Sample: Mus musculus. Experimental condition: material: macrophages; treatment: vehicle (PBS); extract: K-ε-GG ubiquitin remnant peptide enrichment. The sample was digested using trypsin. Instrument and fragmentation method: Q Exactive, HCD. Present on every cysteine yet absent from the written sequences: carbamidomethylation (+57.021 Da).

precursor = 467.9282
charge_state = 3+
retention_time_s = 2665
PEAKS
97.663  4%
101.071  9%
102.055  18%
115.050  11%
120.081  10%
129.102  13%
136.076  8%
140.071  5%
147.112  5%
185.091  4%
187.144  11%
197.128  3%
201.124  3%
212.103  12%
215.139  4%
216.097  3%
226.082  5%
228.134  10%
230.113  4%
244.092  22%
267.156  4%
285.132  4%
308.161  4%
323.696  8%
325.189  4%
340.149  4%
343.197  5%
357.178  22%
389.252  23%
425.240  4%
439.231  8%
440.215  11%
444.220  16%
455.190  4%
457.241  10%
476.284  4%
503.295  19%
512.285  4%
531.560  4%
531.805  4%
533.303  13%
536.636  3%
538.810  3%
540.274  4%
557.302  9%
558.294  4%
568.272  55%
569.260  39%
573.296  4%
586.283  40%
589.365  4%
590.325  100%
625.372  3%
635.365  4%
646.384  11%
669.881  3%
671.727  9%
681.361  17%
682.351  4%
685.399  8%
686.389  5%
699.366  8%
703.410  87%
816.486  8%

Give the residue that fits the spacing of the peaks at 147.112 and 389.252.
The peaks are 242.140 apart, matching lysine (K) with a diglycine remnant of ubiquitin with residue mass 242.138.

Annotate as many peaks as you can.
147.112,y1 +K
389.252,y2 +K[GG]
503.295,y3 +N
590.325,y4 +S
703.410,y5 +L
816.486,y6 +I
425.240,y10^3+
230.113,b2 +QT
343.197,b3 +I
457.241,b4 +N
586.283,b5 +E
699.366,b6 +I
129.102,y1-H2O
573.296,y4-NH3
685.399,y5-H2O
686.389,y5-NH3
212.103,b2-H2O
325.189,b3-H2O
439.231,b4-H2O
440.215,b4-NH3
568.272,b5-H2O
569.260,b5-NH3
681.361,b6-H2O
101.071,a1
187.144,internal TI-CO
197.128,internal TI-H2O
201.124,internal LS
215.139,internal TI
216.097,internal NE-CO
226.082,internal NE-H2O
228.134,internal IN
244.092,internal NE
357.178,internal INE
444.220,internal SNK[GG]
557.302,internal LSNK[GG]
102.055,imm E

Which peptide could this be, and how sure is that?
{"QTINEILSNK[GG]K": "confident, 99%"}